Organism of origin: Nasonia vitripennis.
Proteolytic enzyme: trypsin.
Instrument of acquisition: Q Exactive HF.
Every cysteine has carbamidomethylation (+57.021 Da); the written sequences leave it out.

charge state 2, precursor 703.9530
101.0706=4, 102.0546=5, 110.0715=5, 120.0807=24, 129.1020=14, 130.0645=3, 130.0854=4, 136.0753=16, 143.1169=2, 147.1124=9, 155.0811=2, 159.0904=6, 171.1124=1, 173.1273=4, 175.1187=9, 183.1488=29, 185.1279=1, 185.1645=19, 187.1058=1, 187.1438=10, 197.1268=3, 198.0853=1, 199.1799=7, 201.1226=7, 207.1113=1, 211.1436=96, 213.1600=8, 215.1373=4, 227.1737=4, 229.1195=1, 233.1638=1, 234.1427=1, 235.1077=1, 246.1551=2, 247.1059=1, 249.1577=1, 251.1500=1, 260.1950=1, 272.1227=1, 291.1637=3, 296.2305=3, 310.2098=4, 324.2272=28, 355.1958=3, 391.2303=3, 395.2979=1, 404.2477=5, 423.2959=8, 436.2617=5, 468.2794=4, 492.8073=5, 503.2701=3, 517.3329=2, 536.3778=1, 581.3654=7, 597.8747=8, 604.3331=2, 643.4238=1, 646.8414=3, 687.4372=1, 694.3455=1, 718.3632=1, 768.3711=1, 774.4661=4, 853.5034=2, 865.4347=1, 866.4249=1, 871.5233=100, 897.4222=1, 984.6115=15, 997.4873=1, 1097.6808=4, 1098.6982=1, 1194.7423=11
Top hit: VIPLIPSGLILSGK
P(correct): 0.99
Alternatives: none in contention
Modified residues: none
Monoisotopic mass: 1405.8908 Da
Mass error: +0.4 ppm
Explained intensity: 50%
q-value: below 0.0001
Order taken from the database: V1-I2, G8-L9, S12-G13
Peak annotations: 129.1020 y1-H2O | 130.0854 y1-NH3 | 147.1124 y1 | 185.1645 a2 | 187.1058 y2-NH3 | 213.1600 b2 | 291.1637 y3 | 310.2098 b3 | 324.2272 int IPL | 355.1958 int IPSG | 395.2979 a4 | 404.2477 y4 | 423.2959 b4 | 436.2617 y9²⁺ | 468.2794 int PSGLI | 492.8073 y10²⁺ | 517.3329 y5 | 536.3778 b5 | 581.3654 int PSGLIL | 597.8747 y12²⁺ | 687.4372 y7 | 774.4661 y8 | 853.5034 y9-H2O | 871.5233 y9 | 984.6115 y10 | 1097.6808 y11 | 1194.7423 y12